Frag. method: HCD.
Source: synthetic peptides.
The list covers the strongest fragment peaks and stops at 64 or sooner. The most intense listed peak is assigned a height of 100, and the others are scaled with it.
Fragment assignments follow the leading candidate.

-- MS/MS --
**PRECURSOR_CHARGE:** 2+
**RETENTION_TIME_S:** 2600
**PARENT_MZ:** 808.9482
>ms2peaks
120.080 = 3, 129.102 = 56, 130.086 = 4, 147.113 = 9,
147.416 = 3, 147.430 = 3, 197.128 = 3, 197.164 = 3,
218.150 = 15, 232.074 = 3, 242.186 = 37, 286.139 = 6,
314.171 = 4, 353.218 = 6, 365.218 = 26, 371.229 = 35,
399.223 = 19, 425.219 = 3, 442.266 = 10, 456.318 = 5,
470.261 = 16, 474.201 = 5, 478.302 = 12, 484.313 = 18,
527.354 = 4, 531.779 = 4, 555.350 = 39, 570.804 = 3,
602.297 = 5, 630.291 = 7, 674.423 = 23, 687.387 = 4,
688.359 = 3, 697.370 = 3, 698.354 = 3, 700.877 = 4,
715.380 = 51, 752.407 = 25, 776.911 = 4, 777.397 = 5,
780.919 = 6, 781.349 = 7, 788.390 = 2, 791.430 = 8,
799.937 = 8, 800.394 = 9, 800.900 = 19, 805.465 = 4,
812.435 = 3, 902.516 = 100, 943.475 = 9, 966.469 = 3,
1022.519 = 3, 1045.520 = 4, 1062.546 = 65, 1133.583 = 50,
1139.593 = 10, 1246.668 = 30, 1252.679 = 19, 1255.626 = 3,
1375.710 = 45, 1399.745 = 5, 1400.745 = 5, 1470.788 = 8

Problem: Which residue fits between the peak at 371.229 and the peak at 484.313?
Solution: The peaks are 113.084 apart, matching leucine or isoleucine (L/I) with residue mass 113.084.

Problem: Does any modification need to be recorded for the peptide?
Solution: Yes. Modification(s): carbamidomethylation on C6.

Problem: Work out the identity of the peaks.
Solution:
mz,ion
902.516,y8
1062.546,y9
129.102,y1-H2O
715.380,b6
1133.583,y10
1375.710,y12
555.350,b5
242.186,b2
371.229,b3
1246.668,y11
365.218,y3
752.407,y13++
674.423,y6
1252.679,b11
484.313,b4
218.150,y2
478.302,y4
442.266,int. KELA
1139.593,b10
943.475,b8
147.113,y1
799.937,p-H2O++
1470.788,b13
353.218,b3-H2O
474.201,int. ELAC[Carbamidomethyl]
1400.745,b12 isotope
456.318,a4
1399.745,b12
687.387,a6
527.354,a5
314.171,int. ELA
805.465,y7
1045.520,y9-NH3
130.086,y1-NH3
531.779,y9++
688.359,y12++
697.370,b6-H2O
812.435,b7
120.080,imm(F)
1022.519,b9-H2O
425.219,int. PMPV
698.354,b6-NH3
232.074,int. AC[Carbamidomethyl]
197.128,int. PV

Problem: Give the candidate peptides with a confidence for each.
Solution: LKELAC[Carbamidomethyl]PMPVIFAK, probability 99%

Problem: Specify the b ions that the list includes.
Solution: b2, b3, b4, b5, b6, b7, b8, b10, b11, b12 and b13.

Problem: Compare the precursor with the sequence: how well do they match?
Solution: The computed m/z is 808.9488; the error is therefore -0.7 ppm.

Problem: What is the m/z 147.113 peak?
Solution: m/z 147.113 is labelled y1, which refers to the last residue (K), charge 1+.

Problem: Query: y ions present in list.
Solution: y1, y2, y3, y4, y6, y7, y8, y9, y10, y11, y12 and y13.